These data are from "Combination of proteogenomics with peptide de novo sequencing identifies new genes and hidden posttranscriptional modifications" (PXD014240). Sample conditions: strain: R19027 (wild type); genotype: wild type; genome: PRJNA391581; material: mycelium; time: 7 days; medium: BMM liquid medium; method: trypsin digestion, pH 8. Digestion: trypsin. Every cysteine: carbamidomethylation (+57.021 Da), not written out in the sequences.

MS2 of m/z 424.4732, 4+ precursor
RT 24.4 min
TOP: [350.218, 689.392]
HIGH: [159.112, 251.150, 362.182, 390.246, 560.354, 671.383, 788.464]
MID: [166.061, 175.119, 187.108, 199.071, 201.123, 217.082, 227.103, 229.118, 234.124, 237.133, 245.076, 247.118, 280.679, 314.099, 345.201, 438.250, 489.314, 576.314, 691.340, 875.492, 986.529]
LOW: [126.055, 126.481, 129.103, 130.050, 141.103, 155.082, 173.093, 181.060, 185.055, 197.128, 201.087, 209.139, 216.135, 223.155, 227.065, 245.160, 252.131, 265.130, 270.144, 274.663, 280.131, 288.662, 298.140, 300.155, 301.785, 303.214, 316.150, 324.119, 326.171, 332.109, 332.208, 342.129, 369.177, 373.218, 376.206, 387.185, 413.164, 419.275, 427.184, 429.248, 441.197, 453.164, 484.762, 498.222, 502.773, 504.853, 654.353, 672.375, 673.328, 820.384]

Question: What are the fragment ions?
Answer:
mz,ion
175.119,y1
303.214,y2
390.246,y3
489.314,y4
245.160,y4++
560.354,y5
280.679,y5++
689.392,y6
345.201,y6++
788.464,y7
875.492,y8
438.250,y8++
502.773,y9++
673.328,y12++
251.150,b2
350.218,b3
576.314,b5
288.662,b5++
691.340,b6
820.384,b7
373.218,y3-NH3
671.383,y6-H2O
429.248,y8-H2O++
986.529,y9-H2O
332.208,b3-H2O
223.155,a2
159.112,int SV-CO
173.093,int EA-CO
187.108,int SV
197.128,int VP
199.071,int ES-H2O
201.087,int EA
201.123,int VE-CO
209.139,int HV-CO
216.135,int SK
217.082,int ES
227.065,int ED-H2O
227.103,int PE
229.118,int VE
237.133,int HV
245.076,int ED
298.140,int ESV-H2O
300.155,int VEA
314.099,int DES-H2O
316.150,int ESV
324.119,int PED-H2O
326.171,int VPE
332.109,int DES
342.129,int PED
387.185,int SVEA
441.197,int VPED

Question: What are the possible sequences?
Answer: IHVPEDESVEAVSKR - 0.99

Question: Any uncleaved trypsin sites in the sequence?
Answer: Number missed: 1, directly after K14.

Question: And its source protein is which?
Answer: Uncharacterized protein (SMACR_08951, A0A8S8ZRW8), residues 59 to 73.

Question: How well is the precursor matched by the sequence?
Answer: The mass error is +0.1 ppm, as the calculated m/z is 424.4732.

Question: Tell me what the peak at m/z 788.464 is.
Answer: You are looking at y7 at m/z 788.464, which corresponds to the last 7 residues (VEAVSKR), charge 1+.